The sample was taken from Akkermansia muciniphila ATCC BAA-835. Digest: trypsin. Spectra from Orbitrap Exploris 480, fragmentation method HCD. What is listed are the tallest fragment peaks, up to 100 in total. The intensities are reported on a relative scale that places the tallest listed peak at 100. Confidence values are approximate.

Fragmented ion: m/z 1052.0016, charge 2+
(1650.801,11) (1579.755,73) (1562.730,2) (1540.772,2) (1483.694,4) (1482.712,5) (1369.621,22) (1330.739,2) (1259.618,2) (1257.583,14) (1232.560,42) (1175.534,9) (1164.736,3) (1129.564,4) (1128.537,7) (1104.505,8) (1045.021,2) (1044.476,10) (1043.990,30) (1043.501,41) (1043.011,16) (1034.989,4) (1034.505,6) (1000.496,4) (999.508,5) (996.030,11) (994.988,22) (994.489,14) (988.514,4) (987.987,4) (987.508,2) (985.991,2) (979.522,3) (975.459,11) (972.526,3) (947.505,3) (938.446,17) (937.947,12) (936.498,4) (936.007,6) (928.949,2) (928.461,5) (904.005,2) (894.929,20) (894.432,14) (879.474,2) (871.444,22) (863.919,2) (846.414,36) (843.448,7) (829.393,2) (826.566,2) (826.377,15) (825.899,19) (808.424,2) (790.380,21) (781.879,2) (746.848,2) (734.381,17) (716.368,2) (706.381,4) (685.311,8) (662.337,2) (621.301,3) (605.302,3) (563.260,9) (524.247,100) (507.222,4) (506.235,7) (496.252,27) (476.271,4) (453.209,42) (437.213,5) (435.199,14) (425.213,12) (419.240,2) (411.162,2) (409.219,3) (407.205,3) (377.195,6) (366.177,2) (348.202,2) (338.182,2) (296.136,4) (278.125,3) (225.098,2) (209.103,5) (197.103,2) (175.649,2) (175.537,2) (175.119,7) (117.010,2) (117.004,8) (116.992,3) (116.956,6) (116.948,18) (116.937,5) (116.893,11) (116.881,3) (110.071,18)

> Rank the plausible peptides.
#1 DLSHAPLHGAEEPSVGEVCR: 99%

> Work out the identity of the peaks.
524.247 b5
1579.755 y15
453.209 b4
1232.560 y12
1043.501 parent-NH3++
846.414 y8
496.252 a5
1369.621 y13
871.444 b8
994.988 y19++ 13C
790.380 y15++
894.929 y17++ 13C
825.899 y16++
110.071 immonium H
938.446 y18++ 13C
734.381 b7
1043.011 parent-H2O++
435.199 b4-H2O
894.432 y17++
1257.583 b12
994.489 y19++
425.213 a4
937.947 y18++
975.459 y9
1650.801 y16
1175.534 y11
563.260 y5
685.311 y13++
1104.505 y10
1128.537 b11
506.235 y4
175.119 y1
843.448 a8
377.195 y3
928.461 b9
999.508 b10
209.103 internal HA
1482.712 y14
296.136 internal SHA
278.125 y2
621.301 b6
409.219 internal LSHA
605.302 internal PLHGAE
419.240 internal HAPL
662.337 y6
348.202 internal PLH
197.103 internal SH-CO
225.098 internal SH
781.879 y15-NH3++
863.919 b17++
716.368 b7-H2O
928.949 y18-H2O++
829.393 y8-NH3
985.991 y19-NH3++
338.182 internal LSH
1562.730 y15-NH3

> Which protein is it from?
Anthranilate synthase (Amuc_1531, B2ULG5), residues 167 to 186.